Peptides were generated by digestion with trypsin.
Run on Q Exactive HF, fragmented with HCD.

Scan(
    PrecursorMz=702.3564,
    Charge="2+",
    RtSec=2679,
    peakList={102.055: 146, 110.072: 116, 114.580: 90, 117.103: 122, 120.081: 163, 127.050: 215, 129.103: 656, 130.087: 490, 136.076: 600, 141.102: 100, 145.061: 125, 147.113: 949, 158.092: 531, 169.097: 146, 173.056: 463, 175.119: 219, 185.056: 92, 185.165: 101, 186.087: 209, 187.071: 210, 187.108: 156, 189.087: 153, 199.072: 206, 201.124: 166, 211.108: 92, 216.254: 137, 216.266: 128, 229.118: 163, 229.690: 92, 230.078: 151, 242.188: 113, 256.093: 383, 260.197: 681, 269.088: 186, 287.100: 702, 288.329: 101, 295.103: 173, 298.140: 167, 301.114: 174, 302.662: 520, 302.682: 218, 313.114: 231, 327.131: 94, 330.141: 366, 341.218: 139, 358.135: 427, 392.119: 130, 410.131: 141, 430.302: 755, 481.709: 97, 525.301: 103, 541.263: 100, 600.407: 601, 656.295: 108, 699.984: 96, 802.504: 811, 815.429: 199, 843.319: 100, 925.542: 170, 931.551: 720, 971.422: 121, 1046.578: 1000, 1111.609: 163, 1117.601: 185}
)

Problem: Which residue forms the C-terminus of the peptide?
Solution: K, lysine.

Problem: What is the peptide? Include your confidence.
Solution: GDNADETTGIGIIK
Confidence: high, 99%

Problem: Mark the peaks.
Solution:
147.113,y_1
260.197,y_2
430.302,y_4
600.407,y_6
802.504,y_8
931.551,y_9
1046.578,y_10
1117.601,y_11
173.056,b_2
287.100,b_3
358.135,b_4
129.103,y_1-H2O
130.087,y_1-NH3
242.188,y_2-H2O
269.088,b_3-H2O
843.319,b_9-H2O
145.061,a_2
330.141,a_4
158.092,int. NA-CO
186.087,int. NA
187.071,int. AD
230.078,int. DN
301.114,int. DNA
341.218,int. GIGI
102.055,Imm-E

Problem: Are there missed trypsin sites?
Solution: None present.

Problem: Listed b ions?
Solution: b2, b3 and b4.